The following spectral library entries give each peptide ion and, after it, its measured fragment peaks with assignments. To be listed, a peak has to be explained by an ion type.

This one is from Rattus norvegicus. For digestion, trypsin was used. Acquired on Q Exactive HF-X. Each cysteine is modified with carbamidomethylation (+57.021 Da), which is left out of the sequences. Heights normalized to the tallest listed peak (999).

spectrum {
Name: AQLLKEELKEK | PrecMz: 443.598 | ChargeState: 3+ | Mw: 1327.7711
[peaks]
  102.055 | 43 immonium E
  129.102 | 999 y1-H2O
  130.086 | 101 y1-NH3
  147.112 | 179 y1
  172.107 | 65 a2
  183.076 | 353 b2-NH3
  199.180 | 276 internal LL-CO
  200.103 | 524 b2
  227.174 | 43 internal LL
  242.186 | 84 internal LK
  258.144 | 182 y2-H2O
  276.155 | 100 y2
  313.186 | 40 b3
  404.249 | 107 y3
  452.260 | 76 y7 2+
  500.268 | 55 internal LKEE
  508.802 | 102 y8 2+
  517.333 | 78 y4
  565.344 | 89 y9 2+
  620.859 | 79 y10-NH3 2+
  628.365 | 33 y5-H2O
  646.374 | 62 y5
  757.405 | 93 y6-H2O
  775.417 | 181 y6
  903.508 | 104 y7
}
Confidence in the match: 0.99